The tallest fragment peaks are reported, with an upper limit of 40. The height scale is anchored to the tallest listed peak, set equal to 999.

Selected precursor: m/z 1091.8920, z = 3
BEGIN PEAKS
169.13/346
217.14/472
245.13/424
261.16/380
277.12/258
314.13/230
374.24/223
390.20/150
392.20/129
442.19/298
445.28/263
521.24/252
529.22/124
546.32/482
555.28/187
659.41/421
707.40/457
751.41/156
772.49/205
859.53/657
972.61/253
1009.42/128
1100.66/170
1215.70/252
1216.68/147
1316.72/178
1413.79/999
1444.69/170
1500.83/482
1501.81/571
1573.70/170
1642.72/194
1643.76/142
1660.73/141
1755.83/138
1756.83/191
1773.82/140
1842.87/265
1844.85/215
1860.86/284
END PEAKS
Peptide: LMFELTDAVSHAEESLSPTDQLSLLTALNK, probability 0.99
Backbone bonds with an ion: 17 of 29
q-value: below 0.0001
Protein: Biotin--synthetase (birA, Q6MJL2)
Fragment matches: y13 1413.79; y8 859.53; y14 1500.83; y5 546.32; a2 217.14; y13++ 707.40; b2 245.13; y6 659.41; y2 261.16; int PTDQ 442.19; b17 1860.86; b17-H2O 1842.87; y4 445.28; int FE 277.12; y9 972.61; y11 1215.70; b4 521.24; int PTD 314.13; y3 374.24; y7 772.49; b15-H2O 1642.72; b16-H2O iso1 1756.83; int PTDQL 555.28; b14 1573.70; y10 1100.66; b13 1444.69; int FEL 390.20; b16 1773.82; b16-H2O 1755.83; b3 392.20

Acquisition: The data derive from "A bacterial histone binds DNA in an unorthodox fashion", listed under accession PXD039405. The sample: organism: Bdellovibrio bacteriovorus; material: cells; extract: whole cell extract; method: Q Exactive, HCD, 120 min gradient. The peptides result from digestion with trypsin. The method of fragmentation was HCD.